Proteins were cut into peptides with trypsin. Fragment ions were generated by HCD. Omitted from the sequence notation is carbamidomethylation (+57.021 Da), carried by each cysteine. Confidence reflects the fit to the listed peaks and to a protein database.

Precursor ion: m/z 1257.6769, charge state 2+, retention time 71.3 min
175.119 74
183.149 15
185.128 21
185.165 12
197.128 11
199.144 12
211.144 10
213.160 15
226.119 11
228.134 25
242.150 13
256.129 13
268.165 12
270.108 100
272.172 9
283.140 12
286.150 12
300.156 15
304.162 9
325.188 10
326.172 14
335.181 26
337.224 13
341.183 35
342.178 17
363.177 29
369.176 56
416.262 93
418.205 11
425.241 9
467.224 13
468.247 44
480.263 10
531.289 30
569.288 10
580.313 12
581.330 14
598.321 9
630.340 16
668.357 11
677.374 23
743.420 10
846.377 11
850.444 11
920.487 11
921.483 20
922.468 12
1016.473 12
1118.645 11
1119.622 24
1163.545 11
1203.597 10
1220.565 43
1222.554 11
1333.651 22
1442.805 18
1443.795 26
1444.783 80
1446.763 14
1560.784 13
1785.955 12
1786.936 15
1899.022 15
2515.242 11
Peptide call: LAGTSSVINNLPLDVVAATFN[Deamidated]LQR, probability 75%; or LAGTSSVINNLPLDVVAATFNLQ[Deamidated]R, probability 10%
Observed mass: 2513.339 Da
Fragment ions for the first candidate:
175.119 74 y(1)
183.149 15 ?
185.128 21 b(2)
185.165 12 ?
197.128 11 ?
199.144 12 ?
211.144 10 ?
213.160 15 ?
226.119 11 ?
228.134 25 ?
242.150 13 b(3)
256.129 13 ?
268.165 12 ?
270.108 100 ?
272.172 9 ?
283.140 12 ?
286.150 12 y(2)-NH3
300.156 15 ?
304.162 9 ?
325.188 10 b(4)-H2O
326.172 14 int. PLD
335.181 26 ?
337.224 13 ?
341.183 35 ?
342.178 17 int. INN
363.177 29 ?
369.176 56 ?
416.262 93 y(3)
418.205 11 ?
425.241 9 int. PLDV
467.224 13 ?
468.247 44 ?
480.263 10 ?
531.289 30 y(4)
569.288 10 ?
580.313 12 ?
581.330 14 ?
598.321 9 b(7)-H2O
630.340 16 ?
668.357 11 ?
677.374 23 ?
743.420 10 ?
846.377 11 ?
850.444 11 y(7)
920.487 11 ?
921.483 20 y(8)
922.468 12 ?
1016.473 12 ?
1118.645 11 ?
1119.622 24 y(10)
1163.545 11 ?
1203.597 10 ?
1220.565 43 ?
1222.554 11 ?
1333.651 22 ?
1442.805 18 ?
1443.795 26 ?
1444.783 80 y(13)
1446.763 14 ?
1560.784 13 ?
1785.955 12 y(16)
1786.936 15 ?
1899.022 15 y(17)
2515.242 11 ?